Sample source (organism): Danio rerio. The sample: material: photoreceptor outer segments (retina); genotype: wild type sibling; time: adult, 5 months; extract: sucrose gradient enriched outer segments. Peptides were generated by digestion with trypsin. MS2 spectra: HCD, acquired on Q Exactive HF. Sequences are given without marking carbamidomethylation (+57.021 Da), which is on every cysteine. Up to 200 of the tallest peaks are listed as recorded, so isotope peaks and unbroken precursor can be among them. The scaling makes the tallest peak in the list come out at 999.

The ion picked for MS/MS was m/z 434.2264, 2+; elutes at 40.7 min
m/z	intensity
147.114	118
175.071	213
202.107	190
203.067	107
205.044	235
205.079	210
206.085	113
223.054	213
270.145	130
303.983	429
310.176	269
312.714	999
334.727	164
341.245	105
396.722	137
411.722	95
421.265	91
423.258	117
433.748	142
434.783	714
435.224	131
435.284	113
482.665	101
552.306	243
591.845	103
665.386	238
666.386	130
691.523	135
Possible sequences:
1. DSLEIYK [99%]
Mods: none | Formula: C39H62N8O14 | Explained intensity: 24% | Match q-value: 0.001 | Residues whose order the peaks leave open: D1-S2
Labelled peaks: y1 at 147.11, a2 at 175.07, b2 at 203.07, y2 at 310.18, y3 at 423.26, y4 at 552.31, y5 at 665.39, y5 13C at 666.39